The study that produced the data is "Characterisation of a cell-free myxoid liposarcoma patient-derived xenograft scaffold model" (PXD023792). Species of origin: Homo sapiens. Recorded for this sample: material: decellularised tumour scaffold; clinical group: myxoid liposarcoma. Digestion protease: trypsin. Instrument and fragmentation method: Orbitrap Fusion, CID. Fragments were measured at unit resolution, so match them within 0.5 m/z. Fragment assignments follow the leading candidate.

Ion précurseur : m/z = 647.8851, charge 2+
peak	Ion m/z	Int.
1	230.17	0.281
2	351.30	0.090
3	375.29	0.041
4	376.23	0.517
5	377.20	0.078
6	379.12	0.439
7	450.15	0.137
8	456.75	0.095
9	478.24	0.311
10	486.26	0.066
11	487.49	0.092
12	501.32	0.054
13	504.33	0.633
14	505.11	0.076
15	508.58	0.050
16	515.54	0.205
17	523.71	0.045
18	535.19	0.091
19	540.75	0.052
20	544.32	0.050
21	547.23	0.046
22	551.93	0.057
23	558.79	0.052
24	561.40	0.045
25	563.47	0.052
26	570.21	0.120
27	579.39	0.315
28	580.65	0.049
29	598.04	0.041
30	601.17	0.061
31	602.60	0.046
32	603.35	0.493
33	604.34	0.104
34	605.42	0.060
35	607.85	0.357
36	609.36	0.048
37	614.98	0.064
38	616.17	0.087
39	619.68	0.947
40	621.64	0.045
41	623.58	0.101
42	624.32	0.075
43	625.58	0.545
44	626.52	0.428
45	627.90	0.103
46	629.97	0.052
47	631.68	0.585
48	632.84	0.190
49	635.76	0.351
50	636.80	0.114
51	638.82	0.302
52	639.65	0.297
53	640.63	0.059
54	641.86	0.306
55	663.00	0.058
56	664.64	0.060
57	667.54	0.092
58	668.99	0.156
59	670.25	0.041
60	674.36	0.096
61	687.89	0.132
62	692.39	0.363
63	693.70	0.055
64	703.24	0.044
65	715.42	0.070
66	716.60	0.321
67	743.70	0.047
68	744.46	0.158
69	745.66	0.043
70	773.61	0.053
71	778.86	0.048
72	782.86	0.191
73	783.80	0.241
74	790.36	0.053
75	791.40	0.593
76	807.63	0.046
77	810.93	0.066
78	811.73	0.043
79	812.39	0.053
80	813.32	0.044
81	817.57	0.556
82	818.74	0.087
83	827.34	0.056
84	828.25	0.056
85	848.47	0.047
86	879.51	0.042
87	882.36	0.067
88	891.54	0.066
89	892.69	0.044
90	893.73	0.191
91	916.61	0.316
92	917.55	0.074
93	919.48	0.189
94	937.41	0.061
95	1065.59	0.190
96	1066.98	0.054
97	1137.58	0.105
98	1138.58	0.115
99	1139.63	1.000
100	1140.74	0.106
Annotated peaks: {"a1": 351.30, "y1": 376.23, "y1 M+1": 377.20, "b1": 379.12, "b2": 478.24, "y2": 504.33, "b3-H2O": 561.40, "b3": 579.39, "y3": 603.35, "y3 M+1": 604.34, "precursor-H2O++": 638.82, "b4-H2O": 674.36, "b4": 692.39, "y4": 716.60, "b5": 791.40, "y5": 817.57, "y5 M+1": 818.74, "a6": 891.54, "y6": 916.61, "y6 M+1": 917.55, "b6": 919.48}
Suggested sequence: [+229.1629]-C[+45.9877]VTLVQK[+229.1629]
How sure: very strong, 99%
PTMs: a TMT 6/10/11-plex tag on the N-terminus, methylthio (MMTS) blocking on C1 and a TMT 6/10/11-plex tag on K7
Elemental formula: C51[13C]8H105N11[15N]2O14S2
Calculated mass: 1293.7554 Da
Precursor error: +0.2 ppm
Backbone bonds with an ion: 6 of 6
Taxon: Homo sapiens
Residues whose order the peaks leave open: none